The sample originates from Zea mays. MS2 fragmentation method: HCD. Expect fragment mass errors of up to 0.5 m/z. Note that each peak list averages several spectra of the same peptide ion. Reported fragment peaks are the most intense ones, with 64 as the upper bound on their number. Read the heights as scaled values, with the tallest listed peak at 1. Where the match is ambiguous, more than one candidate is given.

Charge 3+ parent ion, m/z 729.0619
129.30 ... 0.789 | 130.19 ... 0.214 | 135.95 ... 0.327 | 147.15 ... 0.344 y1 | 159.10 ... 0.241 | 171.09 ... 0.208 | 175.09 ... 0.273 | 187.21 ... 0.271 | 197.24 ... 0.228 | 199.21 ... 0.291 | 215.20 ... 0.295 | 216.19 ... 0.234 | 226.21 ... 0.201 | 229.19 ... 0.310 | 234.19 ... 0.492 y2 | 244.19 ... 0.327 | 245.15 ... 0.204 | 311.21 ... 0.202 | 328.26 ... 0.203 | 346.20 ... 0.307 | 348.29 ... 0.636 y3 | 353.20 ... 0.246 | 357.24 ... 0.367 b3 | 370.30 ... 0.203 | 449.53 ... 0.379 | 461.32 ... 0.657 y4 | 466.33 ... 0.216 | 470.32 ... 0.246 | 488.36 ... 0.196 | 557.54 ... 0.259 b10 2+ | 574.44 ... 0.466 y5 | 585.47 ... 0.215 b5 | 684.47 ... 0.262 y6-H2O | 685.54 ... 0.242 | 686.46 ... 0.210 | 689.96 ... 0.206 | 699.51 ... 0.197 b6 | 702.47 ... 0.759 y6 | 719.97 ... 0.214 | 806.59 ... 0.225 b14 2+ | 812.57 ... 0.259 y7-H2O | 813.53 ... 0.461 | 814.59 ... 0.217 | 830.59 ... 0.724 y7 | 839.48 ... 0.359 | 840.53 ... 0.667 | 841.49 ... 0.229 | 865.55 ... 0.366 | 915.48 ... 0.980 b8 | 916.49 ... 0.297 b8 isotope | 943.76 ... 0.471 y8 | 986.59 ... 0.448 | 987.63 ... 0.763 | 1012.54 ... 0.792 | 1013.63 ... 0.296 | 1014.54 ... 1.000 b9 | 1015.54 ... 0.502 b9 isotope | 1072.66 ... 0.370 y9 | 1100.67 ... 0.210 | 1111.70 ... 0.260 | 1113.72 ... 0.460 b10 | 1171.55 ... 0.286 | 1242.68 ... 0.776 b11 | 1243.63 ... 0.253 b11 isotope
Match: KLDEVNSEVVELQQLINSK, secure
Modifications: none
Elemental formula: C94H161N25O34
Calculated monoisotopic mass: 2184.1638 Da
Cleavages seen: 14 of 18
Stretches of unproven order: K1-D3, E4-V5, S7-E8